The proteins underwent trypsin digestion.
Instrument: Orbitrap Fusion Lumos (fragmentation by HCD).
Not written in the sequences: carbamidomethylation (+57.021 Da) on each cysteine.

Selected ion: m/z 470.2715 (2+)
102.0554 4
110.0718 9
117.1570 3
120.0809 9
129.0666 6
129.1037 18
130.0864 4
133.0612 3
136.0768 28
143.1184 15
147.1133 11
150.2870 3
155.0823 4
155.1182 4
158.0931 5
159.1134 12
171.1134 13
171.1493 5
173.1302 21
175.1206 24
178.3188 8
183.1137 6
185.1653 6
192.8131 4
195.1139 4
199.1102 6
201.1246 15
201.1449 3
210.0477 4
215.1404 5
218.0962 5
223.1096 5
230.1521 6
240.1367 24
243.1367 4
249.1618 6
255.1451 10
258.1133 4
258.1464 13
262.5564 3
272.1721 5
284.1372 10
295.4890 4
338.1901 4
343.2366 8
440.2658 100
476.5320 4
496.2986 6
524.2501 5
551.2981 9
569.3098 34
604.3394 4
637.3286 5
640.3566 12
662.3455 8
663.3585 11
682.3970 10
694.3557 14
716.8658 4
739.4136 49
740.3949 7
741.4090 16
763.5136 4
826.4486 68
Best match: LSGIEPAPR - 0.99
Mods: none | Formula: C41H70N12O13 | Precursor error: +10.5 ppm | Explained intensity: 59% | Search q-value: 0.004 | Cleavage: one end was not made by the enzyme
Ion assignments:
102.0554 4 immonium E
110.0718 9 unassigned
117.1570 3 unassigned
120.0809 9 unassigned
129.0666 6 unassigned
129.1037 18 unassigned
130.0864 4 unassigned
133.0612 3 unassigned
136.0768 28 unassigned
143.1184 15 int(GI-CO)
147.1133 11 unassigned
150.2870 3 unassigned
155.0823 4 unassigned
155.1182 4 unassigned
158.0931 5 y1-NH3
159.1134 12 unassigned
171.1134 13 int(GI)
171.1493 5 unassigned
173.1302 21 a2
175.1206 24 y1
178.3188 8 unassigned
183.1137 6 b2-H2O
185.1653 6 unassigned
192.8131 4 unassigned
195.1139 4 unassigned
199.1102 6 unassigned
201.1246 15 b2
201.1449 3 unassigned
210.0477 4 unassigned
215.1404 5 int(IE-CO)
218.0962 5 unassigned
223.1096 5 unassigned
230.1521 6 a3
240.1367 24 b3-H2O
243.1367 4 int(IE)
249.1618 6 unassigned
255.1451 10 y2-NH3
258.1133 4 unassigned
258.1464 13 b3
262.5564 3 unassigned
272.1721 5 y2
284.1372 10 unassigned
295.4890 4 unassigned
338.1901 4 unassigned
343.2366 8 unassigned
440.2658 100 y4
476.5320 4 unassigned
496.2986 6 unassigned
524.2501 5 unassigned
551.2981 9 y5-H2O
569.3098 34 y5
604.3394 4 unassigned
637.3286 5 unassigned
640.3566 12 unassigned
662.3455 8 unassigned
663.3585 11 unassigned
682.3970 10 y6
694.3557 14 unassigned
716.8658 4 unassigned
739.4136 49 y7
740.3949 7 unassigned
741.4090 16 unassigned
763.5136 4 unassigned
826.4486 68 y8